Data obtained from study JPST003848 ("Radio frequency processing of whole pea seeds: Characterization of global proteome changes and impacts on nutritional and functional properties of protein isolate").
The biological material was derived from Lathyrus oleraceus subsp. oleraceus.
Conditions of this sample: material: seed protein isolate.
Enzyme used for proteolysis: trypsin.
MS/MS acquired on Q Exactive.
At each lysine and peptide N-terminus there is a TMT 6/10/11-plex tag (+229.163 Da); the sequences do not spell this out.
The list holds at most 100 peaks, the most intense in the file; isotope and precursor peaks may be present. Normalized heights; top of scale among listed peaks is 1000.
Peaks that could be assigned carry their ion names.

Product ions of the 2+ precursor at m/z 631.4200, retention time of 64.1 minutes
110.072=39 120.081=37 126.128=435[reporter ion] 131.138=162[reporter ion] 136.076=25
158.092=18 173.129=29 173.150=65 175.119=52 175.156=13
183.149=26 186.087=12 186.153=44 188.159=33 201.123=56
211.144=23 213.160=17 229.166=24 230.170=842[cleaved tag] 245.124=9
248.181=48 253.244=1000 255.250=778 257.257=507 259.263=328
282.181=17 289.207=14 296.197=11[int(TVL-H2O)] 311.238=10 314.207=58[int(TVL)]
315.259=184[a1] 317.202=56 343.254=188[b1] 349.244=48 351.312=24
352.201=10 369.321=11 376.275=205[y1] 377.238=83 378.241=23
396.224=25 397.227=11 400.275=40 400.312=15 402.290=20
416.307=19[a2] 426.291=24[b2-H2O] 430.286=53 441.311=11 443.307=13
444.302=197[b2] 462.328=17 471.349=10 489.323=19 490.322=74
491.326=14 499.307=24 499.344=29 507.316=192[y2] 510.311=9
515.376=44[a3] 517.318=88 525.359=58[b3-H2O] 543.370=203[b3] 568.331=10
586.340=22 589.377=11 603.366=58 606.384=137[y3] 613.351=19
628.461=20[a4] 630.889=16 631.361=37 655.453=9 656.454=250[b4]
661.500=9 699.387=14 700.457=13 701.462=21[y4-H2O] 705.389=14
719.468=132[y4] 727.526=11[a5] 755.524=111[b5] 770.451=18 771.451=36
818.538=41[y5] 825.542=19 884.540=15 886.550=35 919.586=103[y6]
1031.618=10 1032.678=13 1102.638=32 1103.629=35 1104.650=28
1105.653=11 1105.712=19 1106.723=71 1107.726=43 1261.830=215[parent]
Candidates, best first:
#1 ITVLVMK, probability 99%
Modifications: only the fixed ones
Mass error: +0.7 ppm
Matched intensity: 46%
Cleavages seen: 6 of 6
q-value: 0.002
Order not shown by the fragments: none